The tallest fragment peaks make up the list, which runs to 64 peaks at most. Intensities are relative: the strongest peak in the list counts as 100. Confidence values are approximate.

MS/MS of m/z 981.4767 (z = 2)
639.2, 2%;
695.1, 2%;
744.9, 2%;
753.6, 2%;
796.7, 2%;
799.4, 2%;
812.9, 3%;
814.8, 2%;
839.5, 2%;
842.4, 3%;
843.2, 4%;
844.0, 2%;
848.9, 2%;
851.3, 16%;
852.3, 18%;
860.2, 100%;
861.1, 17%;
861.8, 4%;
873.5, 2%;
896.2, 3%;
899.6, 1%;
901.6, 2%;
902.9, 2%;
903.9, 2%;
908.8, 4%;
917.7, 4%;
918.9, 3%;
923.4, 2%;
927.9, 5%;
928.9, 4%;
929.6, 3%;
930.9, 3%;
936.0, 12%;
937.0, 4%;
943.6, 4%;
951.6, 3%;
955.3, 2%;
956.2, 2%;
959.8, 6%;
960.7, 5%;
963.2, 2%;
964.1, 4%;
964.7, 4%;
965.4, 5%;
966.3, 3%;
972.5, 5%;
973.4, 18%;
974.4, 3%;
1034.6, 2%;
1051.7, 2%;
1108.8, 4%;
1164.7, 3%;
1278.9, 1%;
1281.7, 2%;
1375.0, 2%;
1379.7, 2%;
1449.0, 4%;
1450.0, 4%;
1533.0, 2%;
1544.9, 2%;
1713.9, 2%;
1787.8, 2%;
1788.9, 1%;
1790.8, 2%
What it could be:
1. KDNRGNLLQC[Carbamidomethyl]VC[Carbamidomethyl]TGNGR (99%)
Formula: C76H132N30O27S2
Calculated monoisotopic mass: 1960.9320 Da
From protein: Fibronectin (Fn1, P11276)
Location: 250-266
Observed mass: 1960.939 Da
Order not fixed by the main ion series: K1-D2, N3-L7, L8-G16
Explained peaks:
639.2, 2% = unknown;
695.1, 2% = unknown;
744.9, 2% = unknown;
753.6, 2% = unknown;
796.7, 2% = unknown;
799.4, 2% = unknown;
812.9, 3% = unknown;
814.8, 2% = unknown;
839.5, 2% = unknown;
842.4, 3% = unknown;
843.2, 4% = unknown;
844.0, 2% = unknown;
848.9, 2% = unknown;
851.3, 16% = y15-H2O++ or y15-NH3++;
852.3, 18% = unknown;
860.2, 100% = y15++;
861.1, 17% = unknown;
861.8, 4% = unknown;
873.5, 2% = unknown;
896.2, 3% = unknown;
899.6, 1% = unknown;
901.6, 2% = unknown;
902.9, 2% = unknown;
903.9, 2% = unknown;
908.8, 4% = unknown;
917.7, 4% = unknown;
918.9, 3% = unknown;
923.4, 2% = unknown;
927.9, 5% = unknown;
928.9, 4% = unknown;
929.6, 3% = unknown;
930.9, 3% = unknown;
936.0, 12% = unknown;
937.0, 4% = unknown;
943.6, 4% = unknown;
951.6, 3% = unknown;
955.3, 2% = unknown;
956.2, 2% = unknown;
959.8, 6% = unknown;
960.7, 5% = unknown;
963.2, 2% = unknown;
964.1, 4% = unknown;
964.7, 4% = unknown;
965.4, 5% = unknown;
966.3, 3% = unknown;
972.5, 5% = p-H2O++;
973.4, 18% = p-NH3++;
974.4, 3% = unknown;
1034.6, 2% = unknown;
1051.7, 2% = unknown;
1108.8, 4% = unknown;
1164.7, 3% = y10;
1278.9, 1% = unknown;
1281.7, 2% = unknown;
1375.0, 2% = unknown;
1379.7, 2% = unknown;
1449.0, 4% = unknown;
1450.0, 4% = unknown;
1533.0, 2% = unknown;
1544.9, 2% = unknown;
1713.9, 2% = unknown;
1787.8, 2% = b16;
1788.9, 1% = b16 iso1;
1790.8, 2% = unknown

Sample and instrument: Biological source: Mus musculus. Experimental condition: strain: 4T1; material: extracellular vesicles; treatment: vehicle (cremophor); time: 72 h; medium: EV-depleted medium with 5% FBS. Recorded on LTQ Orbitrap Elite. Fragment masses are of low resolution, good to about 0.5 m/z.